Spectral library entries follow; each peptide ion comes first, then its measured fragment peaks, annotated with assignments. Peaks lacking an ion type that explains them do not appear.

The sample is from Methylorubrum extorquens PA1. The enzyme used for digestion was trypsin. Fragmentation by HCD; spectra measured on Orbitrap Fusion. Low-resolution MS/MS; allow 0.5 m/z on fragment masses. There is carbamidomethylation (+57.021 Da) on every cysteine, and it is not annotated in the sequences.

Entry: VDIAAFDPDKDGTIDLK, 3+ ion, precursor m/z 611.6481
[120.17 0.098] [imm F] [129.15 0.133] [y1-H2O]
[147.12 0.167] [y1] [197.14 0.103] [b2-H2O]
[215.15 0.326] [b2] [260.18 0.381] [y2]
[328.24 0.156] [b3] [375.30 0.089] [y3]
[551.20 0.572] [y10^2+] [605.69 0.235] [prec-H2O^3+]
[646.52 0.111] [y6] [682.51 0.348] [y12^2+]
[717.94 0.719] [y13^2+] [753.69 1.000] [y14^2+]
[761.59 0.198] [y7] [810.11 0.737] [y15^2+]
[867.43 0.309] [y16^2+] [1101.65 0.353] [y10]
[1102.63 0.133] [y10 isotope]
Reliability: 99%

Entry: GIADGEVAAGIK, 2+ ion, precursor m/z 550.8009
[143.11 1.000] [a2] [147.11 0.031] [y1]
[171.03 0.480] [b2] [357.27 0.043] [b4]
[388.25 0.133] [y4] [459.25 0.182] [y5]
[525.18 0.049] [b6-H2O] [541.93 0.126] [prec-H2O^2+]
[558.34 0.217] [y6] [687.44 0.040] [y7]
[744.51 0.261] [y8] [745.35 0.058] [y8 isotope]
[859.53 0.219] [y9] [860.55 0.083] [y9 isotope]
[930.59 0.486] [y10] [931.67 0.122] [y10 isotope]
Reliability: 99%

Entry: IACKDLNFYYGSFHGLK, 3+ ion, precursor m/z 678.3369
[120.18 0.239] [imm F] [136.14 1.000] [imm Y]
[157.18 0.161] [a2] [185.12 0.202] [b2]
[299.14 0.227] [y3-H2O] [344.97 0.250] [b3 or y6^2+]
[454.79 0.423] [y8^2+] [672.42 0.324] [prec-H2O^3+]
[745.43 0.992] [y7] [815.50 0.145] [b7]
[908.53 0.610] [y8] [909.46 0.307] [y8 isotope]
[925.32 0.474] [y15^2+] [960.63 0.420] [y16^2+]
[962.44 0.238] [b8]
Reliability: 99%